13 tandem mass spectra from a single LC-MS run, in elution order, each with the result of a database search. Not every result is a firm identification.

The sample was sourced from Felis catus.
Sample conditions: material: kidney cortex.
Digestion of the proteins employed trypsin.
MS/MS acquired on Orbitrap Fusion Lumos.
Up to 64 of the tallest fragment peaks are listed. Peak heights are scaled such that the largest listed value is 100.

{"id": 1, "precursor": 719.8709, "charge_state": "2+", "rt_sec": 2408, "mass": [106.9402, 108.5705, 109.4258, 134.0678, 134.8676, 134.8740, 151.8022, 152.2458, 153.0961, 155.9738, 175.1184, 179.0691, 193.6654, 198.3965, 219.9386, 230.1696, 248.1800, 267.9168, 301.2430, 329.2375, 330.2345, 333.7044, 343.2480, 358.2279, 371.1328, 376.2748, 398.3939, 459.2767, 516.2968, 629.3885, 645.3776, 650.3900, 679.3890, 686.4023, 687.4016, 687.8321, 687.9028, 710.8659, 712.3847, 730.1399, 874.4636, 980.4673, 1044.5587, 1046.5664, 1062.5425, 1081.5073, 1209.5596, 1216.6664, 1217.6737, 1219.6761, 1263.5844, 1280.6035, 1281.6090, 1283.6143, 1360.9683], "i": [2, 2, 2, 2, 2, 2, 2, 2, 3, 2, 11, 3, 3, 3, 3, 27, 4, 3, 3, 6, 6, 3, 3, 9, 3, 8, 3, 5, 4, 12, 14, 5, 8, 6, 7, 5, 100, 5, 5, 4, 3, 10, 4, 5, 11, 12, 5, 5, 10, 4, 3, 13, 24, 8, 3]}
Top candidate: (tmt)-QTGLGMGSTMAR
Est. probability: 99%
Protein's organism: Felis catus
Peak assignments:
* 175.1184 = y1
* 230.1696 = whole tag
* 330.2345 = a1
* 358.2279 = b1
* 459.2767 = b2
* 516.2968 = b3
* 686.4023 = b5
* 710.8659 = p-H2O++
* 874.4636 = b7
* 980.4673 = y10
* 1062.5425 = b9
* 1081.5073 = y11

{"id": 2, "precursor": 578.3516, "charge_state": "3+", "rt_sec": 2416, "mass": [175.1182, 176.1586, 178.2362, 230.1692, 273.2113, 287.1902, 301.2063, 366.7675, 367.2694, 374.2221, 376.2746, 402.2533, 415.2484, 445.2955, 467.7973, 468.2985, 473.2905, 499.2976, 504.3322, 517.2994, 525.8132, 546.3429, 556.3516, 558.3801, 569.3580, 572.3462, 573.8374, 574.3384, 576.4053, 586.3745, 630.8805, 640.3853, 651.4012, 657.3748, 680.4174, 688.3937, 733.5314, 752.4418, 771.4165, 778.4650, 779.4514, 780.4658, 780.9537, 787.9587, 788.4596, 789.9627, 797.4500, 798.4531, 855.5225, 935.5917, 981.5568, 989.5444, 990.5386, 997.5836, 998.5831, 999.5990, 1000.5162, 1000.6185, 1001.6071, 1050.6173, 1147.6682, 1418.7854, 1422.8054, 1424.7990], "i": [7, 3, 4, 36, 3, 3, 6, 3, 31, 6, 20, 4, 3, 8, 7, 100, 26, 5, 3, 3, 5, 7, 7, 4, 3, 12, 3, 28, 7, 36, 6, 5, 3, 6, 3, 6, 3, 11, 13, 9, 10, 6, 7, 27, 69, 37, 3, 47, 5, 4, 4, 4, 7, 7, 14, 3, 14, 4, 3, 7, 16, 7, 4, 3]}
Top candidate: unassigned

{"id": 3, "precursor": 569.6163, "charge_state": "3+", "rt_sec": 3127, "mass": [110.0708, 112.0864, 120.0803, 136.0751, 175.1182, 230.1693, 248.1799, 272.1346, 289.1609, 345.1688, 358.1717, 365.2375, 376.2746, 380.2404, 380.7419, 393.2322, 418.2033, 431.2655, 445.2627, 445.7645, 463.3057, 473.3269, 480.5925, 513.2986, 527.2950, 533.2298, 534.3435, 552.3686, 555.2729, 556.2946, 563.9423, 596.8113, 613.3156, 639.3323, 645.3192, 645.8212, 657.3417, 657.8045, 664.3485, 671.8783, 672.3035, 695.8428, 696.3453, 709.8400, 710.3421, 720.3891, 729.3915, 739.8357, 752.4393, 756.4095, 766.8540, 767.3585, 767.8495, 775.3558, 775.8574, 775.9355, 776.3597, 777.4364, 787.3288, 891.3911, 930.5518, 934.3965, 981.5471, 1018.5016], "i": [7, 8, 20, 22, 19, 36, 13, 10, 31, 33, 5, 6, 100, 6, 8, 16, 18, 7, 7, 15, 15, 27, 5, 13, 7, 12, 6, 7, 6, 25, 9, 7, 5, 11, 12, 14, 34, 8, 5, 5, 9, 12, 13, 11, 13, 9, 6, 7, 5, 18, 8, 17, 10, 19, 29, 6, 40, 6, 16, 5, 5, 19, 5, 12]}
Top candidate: (tmt)-YYTVFDRDENR
Est. probability: 99%
Protein's organism: Felis catus
Peak assignments:
* 112.0864 = imm(R-NH3)
* 120.0803 = imm(F)
* 136.0751 = imm(Y)
* 175.1182 = y1
* 230.1693 = whole tag
* 272.1346 = y2-NH3
* 289.1609 = y2
* 345.1688 = y5++
* 365.2375 = a1
* 393.2322 = b1
* 418.2033 = y3
* 533.2298 = y4
* 556.2946 = b2
* 563.9423 = p-NH3+++
* 639.3323 = b3-H2O
* 645.3192 = b8++
* 645.8212 = b8++ iso1
* 657.3417 = b3
* 657.8045 = y10++
* 672.3035 = y5-NH3
* 709.8400 = b9++
* 710.3421 = b9++ iso1
* 756.4095 = b4
* 766.8540 = b10++
* 787.3288 = y6-NH3
* 934.3965 = y7-NH3
* 1018.5016 = b6

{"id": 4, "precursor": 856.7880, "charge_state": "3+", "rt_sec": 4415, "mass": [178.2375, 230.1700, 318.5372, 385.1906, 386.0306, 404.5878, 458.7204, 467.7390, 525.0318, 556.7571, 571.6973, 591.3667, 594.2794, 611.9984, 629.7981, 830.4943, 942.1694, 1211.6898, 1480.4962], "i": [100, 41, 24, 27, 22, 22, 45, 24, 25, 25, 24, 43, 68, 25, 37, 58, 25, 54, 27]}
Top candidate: (tmt)-EGDHTFVDGAVPVGQPAAGSAK(tmt)
Est. probability: 90%
Protein's organism: Felis catus
Peak assignments:
* 230.1700 = whole tag
* 385.1906 = b5++
* 458.7204 = b6++
* 556.7571 = b8-H2O++
* 591.3667 = y4
* 594.2794 = b9++
* 629.7981 = b10++
* 830.4943 = y7
* 1211.6898 = y11

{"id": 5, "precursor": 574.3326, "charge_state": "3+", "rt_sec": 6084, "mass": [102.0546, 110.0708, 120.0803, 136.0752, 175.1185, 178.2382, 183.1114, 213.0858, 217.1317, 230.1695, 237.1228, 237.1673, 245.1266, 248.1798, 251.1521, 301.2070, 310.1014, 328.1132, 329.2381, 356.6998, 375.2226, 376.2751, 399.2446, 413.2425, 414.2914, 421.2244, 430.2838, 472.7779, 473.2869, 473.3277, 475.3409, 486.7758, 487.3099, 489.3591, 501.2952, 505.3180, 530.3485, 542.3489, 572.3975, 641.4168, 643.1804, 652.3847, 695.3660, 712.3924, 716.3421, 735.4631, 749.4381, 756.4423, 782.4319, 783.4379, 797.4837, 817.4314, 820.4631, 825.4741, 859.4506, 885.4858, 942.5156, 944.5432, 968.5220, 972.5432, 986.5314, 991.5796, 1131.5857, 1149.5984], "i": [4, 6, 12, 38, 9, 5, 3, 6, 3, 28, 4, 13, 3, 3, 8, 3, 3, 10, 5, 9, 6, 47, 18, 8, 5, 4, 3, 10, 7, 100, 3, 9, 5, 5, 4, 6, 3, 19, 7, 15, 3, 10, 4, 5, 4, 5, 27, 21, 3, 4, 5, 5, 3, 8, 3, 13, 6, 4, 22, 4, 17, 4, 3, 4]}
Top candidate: (tmt)-RDPNLFPFEK(tmt)
Est. probability: 99%
Protein's organism: Felis catus
Peak assignments:
* 102.0546 = imm(E)
* 120.0803 = imm(F)
* 230.1695 = whole tag
* 251.1521 = b2++
* 356.6998 = b4++
* 375.2226 = y4++
* 376.2751 = y1
* 413.2425 = b5++
* 486.7758 = b6++
* 487.3099 = y2-H2O
* 501.2952 = b2
* 505.3180 = y2
* 652.3847 = y3
* 695.3660 = b4-NH3
* 712.3924 = b4
* 749.4381 = y4
* 797.4837 = a5
* 825.4741 = b5
* 944.5432 = a6
* 972.5432 = b6
* 991.5796 = y6-H2O

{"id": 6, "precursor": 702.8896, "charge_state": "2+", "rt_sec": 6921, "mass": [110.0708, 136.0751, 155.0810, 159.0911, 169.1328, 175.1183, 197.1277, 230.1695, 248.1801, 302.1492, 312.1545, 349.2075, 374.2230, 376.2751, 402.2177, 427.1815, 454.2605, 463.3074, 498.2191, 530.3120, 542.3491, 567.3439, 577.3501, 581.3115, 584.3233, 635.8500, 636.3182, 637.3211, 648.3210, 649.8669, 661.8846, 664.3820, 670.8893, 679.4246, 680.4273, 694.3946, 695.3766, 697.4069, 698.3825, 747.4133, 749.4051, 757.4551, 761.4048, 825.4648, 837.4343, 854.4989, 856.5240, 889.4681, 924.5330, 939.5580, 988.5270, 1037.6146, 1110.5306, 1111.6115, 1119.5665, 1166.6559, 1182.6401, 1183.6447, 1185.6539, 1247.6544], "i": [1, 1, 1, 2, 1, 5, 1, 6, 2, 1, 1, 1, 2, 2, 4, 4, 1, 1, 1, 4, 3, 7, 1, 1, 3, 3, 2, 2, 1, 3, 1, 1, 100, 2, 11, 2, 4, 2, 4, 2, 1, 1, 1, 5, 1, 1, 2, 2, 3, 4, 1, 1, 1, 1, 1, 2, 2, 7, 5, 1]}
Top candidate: (tmt)-GDM(ox)VLQVLER
Est. probability: 90%
Protein's organism: Felis catus
Peak assignments:
* 175.1183 = y1
* 230.1695 = whole tag
* 374.2230 = a2
* 402.2177 = b2
* 584.3233 = b4-CH4SO
* 648.3210 = b4
* 670.8893 = p-CH4SO++
* 697.4069 = b5-CH4SO
* 757.4551 = y6
* 761.4048 = b5
* 825.4648 = b6-CH4SO
* 856.5240 = y7
* 889.4681 = b6
* 924.5330 = b7-CH4SO
* 939.5580 = y8-CH4SO
* 988.5270 = b7
* 1037.6146 = b8-CH4SO
* 1166.6559 = b9-CH4SO

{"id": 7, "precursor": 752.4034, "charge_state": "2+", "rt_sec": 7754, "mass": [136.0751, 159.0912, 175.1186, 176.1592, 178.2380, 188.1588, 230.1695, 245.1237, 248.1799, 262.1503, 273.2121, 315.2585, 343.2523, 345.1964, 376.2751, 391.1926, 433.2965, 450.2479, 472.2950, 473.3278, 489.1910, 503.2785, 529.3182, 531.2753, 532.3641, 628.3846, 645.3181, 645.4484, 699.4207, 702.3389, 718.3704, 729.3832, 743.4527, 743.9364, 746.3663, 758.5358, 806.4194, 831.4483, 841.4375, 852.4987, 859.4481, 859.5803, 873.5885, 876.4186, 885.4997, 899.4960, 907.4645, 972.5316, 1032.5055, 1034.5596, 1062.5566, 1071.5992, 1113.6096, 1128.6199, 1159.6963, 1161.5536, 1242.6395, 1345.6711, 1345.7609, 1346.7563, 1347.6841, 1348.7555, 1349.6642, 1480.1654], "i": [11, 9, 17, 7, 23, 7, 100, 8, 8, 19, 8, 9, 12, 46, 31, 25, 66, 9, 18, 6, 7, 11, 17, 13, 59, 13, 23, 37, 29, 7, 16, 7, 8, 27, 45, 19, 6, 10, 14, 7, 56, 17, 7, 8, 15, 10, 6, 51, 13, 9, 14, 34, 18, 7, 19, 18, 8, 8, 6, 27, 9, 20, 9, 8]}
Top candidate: (tmt)-LEGVAWLDESR
Est. probability: 99%
Protein's organism: Felis catus
Peak assignments:
* 159.0912 = imm(W)
* 175.1186 = y1
* 230.1695 = whole tag
* 245.1237 = y2-NH3
* 262.1503 = y2
* 315.2585 = a1
* 343.2523 = b1
* 391.1926 = y3
* 472.2950 = b2
* 489.1910 = y4-NH3
* 529.3182 = b3
* 628.3846 = b4
* 699.4207 = b5
* 876.4186 = y7
* 885.4997 = b6
* 1032.5055 = y9
* 1113.6096 = b8
* 1161.5536 = y10
Apparently also in the isolation window: (tmt)-DWNTLIVGK(tmt) (2+), giving y1 376.2751, y2 433.2965, b2 531.2753, y3 532.3641, b3 645.3181, y4 645.4484, b4 746.3663, y5 758.5358, b5 859.4481, y6 859.5803, b6 972.5316, b7 1071.5992, b8 1128.6199, y8 1159.6963

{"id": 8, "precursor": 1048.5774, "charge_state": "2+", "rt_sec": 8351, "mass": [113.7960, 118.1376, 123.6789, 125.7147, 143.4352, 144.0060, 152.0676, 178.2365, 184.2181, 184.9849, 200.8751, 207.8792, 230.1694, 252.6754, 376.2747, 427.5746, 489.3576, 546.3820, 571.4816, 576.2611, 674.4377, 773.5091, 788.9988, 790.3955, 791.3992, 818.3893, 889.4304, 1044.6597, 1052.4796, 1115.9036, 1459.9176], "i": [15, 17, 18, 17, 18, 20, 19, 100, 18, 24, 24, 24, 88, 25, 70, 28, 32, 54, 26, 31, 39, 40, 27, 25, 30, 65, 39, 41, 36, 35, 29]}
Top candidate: (tmt)-EGC(cam)LEAYTGIVQGLK(tmt)
Est. probability: 99%
Protein's organism: Felis catus
Peak assignments:
* 230.1694 = whole tag
* 376.2747 = y1
* 489.3576 = y2
* 546.3820 = y3
* 576.2611 = b3
* 674.4377 = y4
* 773.5091 = y5
* 790.3955 = a5
* 818.3893 = b5
* 889.4304 = b6
* 1044.6597 = y8
* 1052.4796 = b7

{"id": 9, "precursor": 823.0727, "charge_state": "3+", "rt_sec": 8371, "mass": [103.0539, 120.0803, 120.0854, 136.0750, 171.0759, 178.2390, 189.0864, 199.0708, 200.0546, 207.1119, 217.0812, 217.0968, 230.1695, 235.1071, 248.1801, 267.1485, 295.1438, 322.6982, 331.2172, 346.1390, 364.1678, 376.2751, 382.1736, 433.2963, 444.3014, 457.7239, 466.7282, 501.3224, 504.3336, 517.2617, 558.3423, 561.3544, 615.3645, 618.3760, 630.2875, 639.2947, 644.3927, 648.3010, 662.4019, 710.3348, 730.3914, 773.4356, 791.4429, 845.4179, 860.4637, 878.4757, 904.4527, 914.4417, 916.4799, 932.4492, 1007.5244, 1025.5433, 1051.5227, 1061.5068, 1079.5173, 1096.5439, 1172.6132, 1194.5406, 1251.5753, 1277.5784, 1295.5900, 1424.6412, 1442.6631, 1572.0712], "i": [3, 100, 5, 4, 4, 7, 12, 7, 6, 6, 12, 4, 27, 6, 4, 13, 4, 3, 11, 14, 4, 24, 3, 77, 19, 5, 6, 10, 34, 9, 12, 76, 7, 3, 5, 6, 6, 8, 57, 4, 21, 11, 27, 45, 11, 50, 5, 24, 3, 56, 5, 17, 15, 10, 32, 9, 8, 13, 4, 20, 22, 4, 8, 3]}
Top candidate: unidentified

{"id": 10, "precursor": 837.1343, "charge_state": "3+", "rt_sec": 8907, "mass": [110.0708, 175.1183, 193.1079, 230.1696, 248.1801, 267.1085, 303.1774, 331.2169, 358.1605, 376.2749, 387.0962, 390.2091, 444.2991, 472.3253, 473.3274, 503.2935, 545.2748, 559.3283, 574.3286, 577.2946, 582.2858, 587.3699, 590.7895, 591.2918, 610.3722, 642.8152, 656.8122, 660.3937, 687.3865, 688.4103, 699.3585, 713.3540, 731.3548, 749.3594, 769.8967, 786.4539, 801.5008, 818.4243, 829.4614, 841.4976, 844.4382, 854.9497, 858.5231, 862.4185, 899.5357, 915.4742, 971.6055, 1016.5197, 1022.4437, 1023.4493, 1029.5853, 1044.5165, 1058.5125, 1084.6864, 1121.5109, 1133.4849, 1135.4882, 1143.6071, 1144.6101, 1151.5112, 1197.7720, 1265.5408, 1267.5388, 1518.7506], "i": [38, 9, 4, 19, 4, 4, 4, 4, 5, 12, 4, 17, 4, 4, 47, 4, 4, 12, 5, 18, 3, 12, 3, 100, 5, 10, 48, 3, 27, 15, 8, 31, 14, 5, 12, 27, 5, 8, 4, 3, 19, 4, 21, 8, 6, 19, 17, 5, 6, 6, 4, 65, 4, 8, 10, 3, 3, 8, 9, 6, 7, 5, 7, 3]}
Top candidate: (tmt)-EEGWLAEHMLILGITNPK(tmt)
Est. probability: 99%
Protein's organism: Felis catus
Peak assignments:
* 110.0708 = imm(H)
* 230.1696 = whole tag
* 267.1085 = int EH
* 331.2169 = a1
* 376.2749 = y1
* 473.3274 = y2
* 545.2748 = b3
* 582.2858 = b8-H2O++
* 587.3699 = y3
* 591.2918 = b8++
* 656.8122 = b9++
* 713.3540 = b10++
* 731.3548 = b4
* 769.8967 = b11++
* 801.5008 = y5
* 841.4976 = y6-NH3
* 844.4382 = b5
* 854.9497 = b13++
* 858.5231 = y6
* 915.4742 = b6
* 971.6055 = y7
* 1016.5197 = a7
* 1044.5165 = b7
* 1084.6864 = y8
* 1197.7720 = y9
Apparently also in the isolation window: (tmt)-TLDQVLEDVDQC(cam)C(cam)QALSQR (3+), giving y1 175.1183, y2 303.1774, y3 390.2091, b2 444.2991, y4 503.2935, b3 559.3283, y5 574.3286, b4 687.3865, b5 786.4539, y7 862.4185, b6 899.5357, y8 1022.4437, b8 1143.6071, y10 1265.5408

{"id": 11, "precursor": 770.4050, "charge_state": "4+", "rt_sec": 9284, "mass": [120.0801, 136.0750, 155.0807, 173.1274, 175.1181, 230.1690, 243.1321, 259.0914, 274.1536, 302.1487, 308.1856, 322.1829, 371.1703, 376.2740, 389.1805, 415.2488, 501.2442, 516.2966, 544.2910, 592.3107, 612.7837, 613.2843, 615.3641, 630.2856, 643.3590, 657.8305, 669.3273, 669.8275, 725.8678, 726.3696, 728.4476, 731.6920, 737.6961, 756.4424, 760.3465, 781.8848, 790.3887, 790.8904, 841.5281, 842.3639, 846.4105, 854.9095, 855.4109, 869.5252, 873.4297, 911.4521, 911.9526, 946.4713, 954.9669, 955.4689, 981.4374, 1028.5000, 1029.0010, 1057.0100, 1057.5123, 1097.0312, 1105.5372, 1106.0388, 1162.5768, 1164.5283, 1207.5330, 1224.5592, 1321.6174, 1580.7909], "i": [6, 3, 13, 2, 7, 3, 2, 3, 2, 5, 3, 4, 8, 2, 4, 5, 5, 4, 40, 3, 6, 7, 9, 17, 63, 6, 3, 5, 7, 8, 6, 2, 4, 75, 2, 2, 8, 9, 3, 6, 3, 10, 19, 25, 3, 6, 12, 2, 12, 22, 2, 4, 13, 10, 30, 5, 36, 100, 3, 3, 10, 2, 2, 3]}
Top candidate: (tmt)-GQEVLIPGFSIEELLPERPDEYYR
Est. probability: 99%
Protein's organism: Felis catus
Peak assignments:
* 120.0801 = imm(F)
* 136.0750 = imm(Y)
* 155.0807 = int PG
* 175.1181 = y1
* 230.1690 = whole tag
* 243.1321 = int IE
* 259.0914 = int EE
* 302.1487 = int PGF
* 389.1805 = int PGFS
* 415.2488 = b2
* 501.2442 = y3
* 516.2966 = a3
* 544.2910 = b3
* 612.7837 = y9++
* 613.2843 = y9++ iso1
* 615.3641 = a4
* 630.2856 = y4
* 643.3590 = b4
* 669.3273 = y10++
* 669.8275 = y10++ iso1
* 725.8678 = y11++
* 726.3696 = y11++ iso1
* 728.4476 = a5
* 756.4424 = b5
* 790.3887 = y12++
* 790.8904 = y12++ iso1
* 841.5281 = a6
* 842.3639 = y6
* 854.9095 = y13++
* 855.4109 = y13++ iso1
* 869.5252 = b6
* 911.4521 = y14++
* 911.9526 = y14++ iso1
* 954.9669 = y15++
* 955.4689 = y15++ iso1
* 981.4374 = y7-NH3
* 1028.5000 = y16++
* 1057.0100 = y17++
* 1097.0312 = y18-NH3++
* 1105.5372 = y18++
* 1207.5330 = y9-NH3
* 1224.5592 = y9

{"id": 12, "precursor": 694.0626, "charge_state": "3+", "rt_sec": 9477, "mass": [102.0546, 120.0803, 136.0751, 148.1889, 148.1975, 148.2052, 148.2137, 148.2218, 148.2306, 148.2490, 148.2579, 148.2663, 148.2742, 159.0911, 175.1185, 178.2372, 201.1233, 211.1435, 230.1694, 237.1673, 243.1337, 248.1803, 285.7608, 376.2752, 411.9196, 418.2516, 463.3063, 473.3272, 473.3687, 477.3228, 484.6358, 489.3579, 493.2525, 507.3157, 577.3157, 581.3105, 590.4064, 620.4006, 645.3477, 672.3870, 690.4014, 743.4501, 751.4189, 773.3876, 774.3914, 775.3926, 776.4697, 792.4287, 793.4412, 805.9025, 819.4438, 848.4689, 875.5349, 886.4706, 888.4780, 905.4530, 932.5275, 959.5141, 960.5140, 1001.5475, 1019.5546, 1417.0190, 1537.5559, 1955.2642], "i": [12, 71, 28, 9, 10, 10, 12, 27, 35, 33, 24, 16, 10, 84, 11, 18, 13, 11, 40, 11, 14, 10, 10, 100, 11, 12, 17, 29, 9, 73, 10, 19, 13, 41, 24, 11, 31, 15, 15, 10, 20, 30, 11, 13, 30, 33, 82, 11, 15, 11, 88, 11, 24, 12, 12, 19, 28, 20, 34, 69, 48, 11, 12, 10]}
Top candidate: (tmt)-AFELELSWVGEITK(tmt)
Est. probability: 99%
Protein's organism: Felis catus
Peak assignments:
* 102.0546 = imm(E)
* 120.0803 = imm(F)
* 159.0911 = imm(W)
* 201.1233 = int LS
* 230.1694 = whole tag
* 243.1337 = int EL
* 376.2752 = y1
* 477.3228 = y2
* 577.3157 = b3
* 590.4064 = y3
* 672.3870 = b4-H2O
* 690.4014 = b4
* 776.4697 = y5
* 819.4438 = b5
* 875.5349 = y6
* 932.5275 = b6
* 1001.5475 = b7-H2O
* 1019.5546 = b7

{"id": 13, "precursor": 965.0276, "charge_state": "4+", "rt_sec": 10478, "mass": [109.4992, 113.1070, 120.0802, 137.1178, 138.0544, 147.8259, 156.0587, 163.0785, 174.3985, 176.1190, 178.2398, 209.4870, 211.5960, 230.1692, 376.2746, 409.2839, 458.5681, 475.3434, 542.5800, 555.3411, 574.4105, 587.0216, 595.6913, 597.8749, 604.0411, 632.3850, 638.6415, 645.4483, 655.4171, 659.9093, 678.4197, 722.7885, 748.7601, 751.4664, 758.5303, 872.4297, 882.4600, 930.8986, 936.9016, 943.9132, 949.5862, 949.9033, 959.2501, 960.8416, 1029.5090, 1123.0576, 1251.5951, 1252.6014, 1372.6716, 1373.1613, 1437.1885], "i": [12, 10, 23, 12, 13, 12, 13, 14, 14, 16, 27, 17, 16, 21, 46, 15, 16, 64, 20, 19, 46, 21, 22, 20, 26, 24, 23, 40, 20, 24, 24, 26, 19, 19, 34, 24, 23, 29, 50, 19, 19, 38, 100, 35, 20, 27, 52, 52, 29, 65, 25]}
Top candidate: none found